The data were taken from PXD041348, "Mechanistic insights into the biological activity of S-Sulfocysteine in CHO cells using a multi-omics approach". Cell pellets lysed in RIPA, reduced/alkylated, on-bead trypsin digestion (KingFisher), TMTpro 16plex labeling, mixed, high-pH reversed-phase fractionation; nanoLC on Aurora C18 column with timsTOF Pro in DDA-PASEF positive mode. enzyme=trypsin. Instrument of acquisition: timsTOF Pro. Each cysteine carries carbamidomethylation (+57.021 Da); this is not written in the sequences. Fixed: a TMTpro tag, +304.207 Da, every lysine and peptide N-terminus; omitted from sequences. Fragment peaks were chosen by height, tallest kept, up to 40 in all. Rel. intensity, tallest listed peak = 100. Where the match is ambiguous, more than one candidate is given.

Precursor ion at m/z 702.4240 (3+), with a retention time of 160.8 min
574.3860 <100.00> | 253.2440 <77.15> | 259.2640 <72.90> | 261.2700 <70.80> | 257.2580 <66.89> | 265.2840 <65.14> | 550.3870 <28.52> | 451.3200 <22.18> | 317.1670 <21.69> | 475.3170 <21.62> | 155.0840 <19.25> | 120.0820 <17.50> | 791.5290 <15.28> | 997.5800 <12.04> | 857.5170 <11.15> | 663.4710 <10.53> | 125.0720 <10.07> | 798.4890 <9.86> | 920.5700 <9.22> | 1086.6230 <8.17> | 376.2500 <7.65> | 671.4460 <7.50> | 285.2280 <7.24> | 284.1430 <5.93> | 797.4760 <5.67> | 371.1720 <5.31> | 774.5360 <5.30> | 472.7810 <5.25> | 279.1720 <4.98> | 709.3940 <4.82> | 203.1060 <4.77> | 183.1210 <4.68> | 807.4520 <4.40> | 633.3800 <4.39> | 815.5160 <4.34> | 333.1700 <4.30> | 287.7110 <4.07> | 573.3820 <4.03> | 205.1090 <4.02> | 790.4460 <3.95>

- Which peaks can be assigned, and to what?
  371.17 -> internal PWS | 376.25 -> b1 | 451.32 -> y1 | 475.32 -> b2 | 550.39 -> y2 | 574.39 -> b3 | 663.47 -> y3 | 791.53 -> y4 | 857.52 -> b5 | 920.57 -> y5 | 997.58 -> b7-H2O | 1086.62 -> b8

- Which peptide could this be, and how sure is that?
  AVVPWSAAVEQLVK
Probability correct: 99%

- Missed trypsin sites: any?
  Zero.

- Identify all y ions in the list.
  y1, y2, y3, y4 and y5.

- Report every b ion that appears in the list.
  b1, b2, b3, b5 and b8.

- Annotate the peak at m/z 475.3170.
  Ion b2 is the peak at m/z 475.3170: the first 2 residues (AV), charge 1+.